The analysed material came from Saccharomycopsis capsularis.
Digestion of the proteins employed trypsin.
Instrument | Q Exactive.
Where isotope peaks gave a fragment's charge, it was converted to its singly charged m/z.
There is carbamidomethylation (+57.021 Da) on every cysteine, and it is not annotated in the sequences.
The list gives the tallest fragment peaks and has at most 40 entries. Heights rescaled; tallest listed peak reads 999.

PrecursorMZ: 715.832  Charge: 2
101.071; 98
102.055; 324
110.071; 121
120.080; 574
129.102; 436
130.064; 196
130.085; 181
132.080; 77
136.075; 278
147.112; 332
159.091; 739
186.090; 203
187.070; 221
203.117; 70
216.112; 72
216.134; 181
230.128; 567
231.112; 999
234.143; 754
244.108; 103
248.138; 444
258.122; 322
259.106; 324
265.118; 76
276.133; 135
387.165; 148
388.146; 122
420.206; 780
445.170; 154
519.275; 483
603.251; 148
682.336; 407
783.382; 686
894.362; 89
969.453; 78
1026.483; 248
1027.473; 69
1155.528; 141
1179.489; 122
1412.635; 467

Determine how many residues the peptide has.
The peptide is 12 residues long.

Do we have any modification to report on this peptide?
No, there is none to report.

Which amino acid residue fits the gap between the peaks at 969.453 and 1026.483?
The residue mass of glycine (G) is 57.021, which matches the gap of 57.030.

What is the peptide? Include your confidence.
QFEGWTYVGESK, probability 0.99

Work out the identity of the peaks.
101.071 -> a1, 102.055 -> E immonium, 120.080 -> F immonium, 129.102 -> y1-H2O, 130.085 -> y1-NH3, 136.075 -> Y immonium, 147.112 -> y1, 159.091 -> W immonium, 187.070 -> int. EG, 216.112 -> int. GW-CO, 216.134 -> y2-H2O, 234.143 -> y2, 244.108 -> int. GW, 248.138 -> a2, 258.122 -> b2-H2O, 259.106 -> b2-NH3, 265.118 -> int. TY, 276.133 -> b2, 387.165 -> b3-H2O, 388.146 -> b3-NH3, 420.206 -> y4, 445.170 -> b4-NH3, 519.275 -> y5, 682.336 -> y6, 783.382 -> y7, 969.453 -> y8, 1026.483 -> y9, 1155.528 -> y10

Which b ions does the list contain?
b2.

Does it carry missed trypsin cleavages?
No, none.